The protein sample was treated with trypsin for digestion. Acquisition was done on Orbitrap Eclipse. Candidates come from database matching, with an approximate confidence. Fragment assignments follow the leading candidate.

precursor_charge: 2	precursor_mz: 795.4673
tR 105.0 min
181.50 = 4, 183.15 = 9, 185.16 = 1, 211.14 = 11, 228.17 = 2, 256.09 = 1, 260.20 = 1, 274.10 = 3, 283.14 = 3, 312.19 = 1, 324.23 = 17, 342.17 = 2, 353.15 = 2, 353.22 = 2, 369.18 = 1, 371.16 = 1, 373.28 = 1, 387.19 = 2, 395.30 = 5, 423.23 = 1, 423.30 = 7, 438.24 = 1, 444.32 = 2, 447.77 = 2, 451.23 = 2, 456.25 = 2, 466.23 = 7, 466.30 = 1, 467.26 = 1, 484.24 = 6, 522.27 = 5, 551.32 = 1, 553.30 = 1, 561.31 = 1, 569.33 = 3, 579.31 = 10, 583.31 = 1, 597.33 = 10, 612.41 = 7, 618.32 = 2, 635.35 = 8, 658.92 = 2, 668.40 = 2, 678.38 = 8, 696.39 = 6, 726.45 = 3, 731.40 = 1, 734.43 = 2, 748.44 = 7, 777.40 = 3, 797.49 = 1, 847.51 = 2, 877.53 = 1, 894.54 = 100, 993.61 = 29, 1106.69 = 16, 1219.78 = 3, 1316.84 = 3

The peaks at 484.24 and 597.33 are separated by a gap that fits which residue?
Gap 113.09: leucine or isoleucine (L/I), residue mass 113.08.

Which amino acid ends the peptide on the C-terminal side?
The residue is lysine (K).

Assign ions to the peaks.
183.15 is internal PL-28, 211.14 is internal PL, 256.09 is b3-18, 260.20 is y2, 274.10 is b3, 283.14 is internal PAN, 312.19 is internal TPL, 324.23 is internal PLL, 353.15 is b4-18, 353.22 is internal PAAL, 371.16 is b4, 373.28 is y3, 423.30 is internal PLLV, 444.32 is y4, 447.77 is y9^2, 451.23 is internal PANPA, 456.25 is a5, 466.23 is b5-18, 484.24 is b5, 522.27 is internal PANPAA, 569.33 is a6, 579.31 is b6-18, 597.33 is b6, 612.41 is y6, 658.92 is y13^2, 668.40 is a7, 678.38 is b7-18, 696.39 is b7, 726.45 is y7, 797.49 is y8, 894.54 is y9, 993.61 is y10, 1106.69 is y11, 1219.78 is y12, 1316.84 is y13

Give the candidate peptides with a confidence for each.
N[Deamidated]GTPLLVPANPAALLK
Chance of being right: 0.99